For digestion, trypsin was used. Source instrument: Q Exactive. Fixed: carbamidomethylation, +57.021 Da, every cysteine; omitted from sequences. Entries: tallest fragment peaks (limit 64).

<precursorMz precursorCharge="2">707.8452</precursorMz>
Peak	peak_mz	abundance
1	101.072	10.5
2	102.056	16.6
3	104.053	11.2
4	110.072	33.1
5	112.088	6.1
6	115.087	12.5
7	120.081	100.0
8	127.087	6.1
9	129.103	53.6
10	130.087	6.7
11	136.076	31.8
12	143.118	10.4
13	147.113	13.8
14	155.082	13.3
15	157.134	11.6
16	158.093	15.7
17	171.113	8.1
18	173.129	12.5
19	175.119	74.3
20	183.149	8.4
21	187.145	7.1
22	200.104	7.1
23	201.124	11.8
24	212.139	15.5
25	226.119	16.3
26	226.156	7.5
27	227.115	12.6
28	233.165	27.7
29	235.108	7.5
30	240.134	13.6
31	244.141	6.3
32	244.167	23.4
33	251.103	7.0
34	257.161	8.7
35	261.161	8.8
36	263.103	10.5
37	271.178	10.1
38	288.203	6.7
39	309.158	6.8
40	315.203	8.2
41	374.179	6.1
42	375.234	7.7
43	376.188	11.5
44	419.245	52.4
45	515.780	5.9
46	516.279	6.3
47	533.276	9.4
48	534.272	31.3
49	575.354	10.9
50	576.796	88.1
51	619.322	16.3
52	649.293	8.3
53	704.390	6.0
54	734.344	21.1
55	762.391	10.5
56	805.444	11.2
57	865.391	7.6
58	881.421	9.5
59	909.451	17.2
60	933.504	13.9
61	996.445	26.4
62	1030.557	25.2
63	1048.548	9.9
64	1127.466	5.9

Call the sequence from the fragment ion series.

The uncharged mass of the precursor at m/z 707.8452 (2+) is 1413.676 Da.

y series | from C-terminus | start H2O + H+ (19.018):
y1 175.119: +156.101 = R
y2 288.203: +113.084 = L/I
y3 419.245: +131.042 = M
y4 534.272: +115.027 = D
y5 649.293: +115.021 = D
y6 762.391: +113.098 = L/I
y7 909.451: +147.060 = F
Last y ion to MH+: 505.23 = a stretch that the mass alone does not identify

The b ladder begins at 1.007 (a proton) and is read from the N-terminus:
b2 263.103: +262.096 = a gap consistent with D + F, or M + M
b(n) 881.421: +618.318 = a stretch that the mass alone does not identify
b(n) 996.445: +115.024 = D
Between the last b ion and the whole peptide (MH+ - H2O): 400.23 = a stretch that the mass alone does not identify

b 263.103 plus y 909.451 differs from the neutral mass plus two protons by 243.14 = a gap consistent with D + K, or R + S

These singly charged ions give only part of the sequence: [gap 262.096][gap 243.14]FLDDMLR. L = Leu or Ile.

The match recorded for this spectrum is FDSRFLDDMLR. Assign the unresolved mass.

- FD: calculated 262.095, observed 262.096
- SR: calculated 243.133, observed 243.14
Calculated mass 1413.671 Da; observed 1413.676 Da.

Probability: 99%
Matched peaks:
120.081  Imm-F
576.796  y9++
175.119  y1
419.245  y3
534.272  y4
233.165  int FL-CO
996.445  b8
909.451  y7
158.093  y1-NH3
376.188  int FLD
104.053  Imm-M
263.103  b2
762.391  y6
271.178  y2-NH3
881.421  b7
533.276  y8++
261.161  int FL
649.293  y5
235.108  a2
288.203  y2
244.141  int SR
112.088  Imm-R-NH3